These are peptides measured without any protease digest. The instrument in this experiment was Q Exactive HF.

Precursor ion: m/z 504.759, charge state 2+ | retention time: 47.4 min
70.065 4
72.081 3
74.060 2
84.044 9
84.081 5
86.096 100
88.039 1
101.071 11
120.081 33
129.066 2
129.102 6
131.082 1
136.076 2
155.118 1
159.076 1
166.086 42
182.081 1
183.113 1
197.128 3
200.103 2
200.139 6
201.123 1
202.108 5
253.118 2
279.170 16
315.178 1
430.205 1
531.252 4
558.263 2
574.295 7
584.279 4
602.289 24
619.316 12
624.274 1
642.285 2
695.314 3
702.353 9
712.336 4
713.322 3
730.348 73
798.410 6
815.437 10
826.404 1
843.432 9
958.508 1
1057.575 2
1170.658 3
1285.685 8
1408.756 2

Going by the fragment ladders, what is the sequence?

The precursor is at m/z 504.759, its charge is 2+, and its neutral mass is 1007.503 Da.

Series: b; read from: N-terminus; start: a proton (1.007):
b2 159.076: +158.069 = a gap (could be A + S, or G + T, in either order)
b3 315.178: +156.102 = R
b4 430.205: +115.027 = D
b5 531.252: +101.047 = T
b6 602.289: +71.037 = A
b7 730.348: +128.059 = Q
b8 843.432: +113.084 = L/I
The last b ion falls 147.07 short of MH+ minus water, which corresponds to F

Putting the steps together: <158.069>RDTAQLF. This is not a full sequence. Each L may be isoleucine.

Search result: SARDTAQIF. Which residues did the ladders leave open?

SA accounts for the 158.069 gap (calc. 158.069).
The whole peptide comes to 1007.504 Da, against 1007.503 measured.

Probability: 99%
Matched peaks:
mz,ion
86.096,immonium L/I
730.348,b7
166.086,y1
120.081,immonium F
602.289,b6
279.170,y2
101.071,immonium Q
815.437,a8
843.432,b8
84.044,immonium Q-NH3
702.353,a7
574.295,a6
584.279,b6-H2O
531.252,b5
712.336,b7-H2O
713.322,b7-NH3
200.103,internal-AQ
74.060,immonium T
88.039,immonium D
826.404,b8-NH3
315.178,b3
430.205,b4
131.082,a2
159.076,b2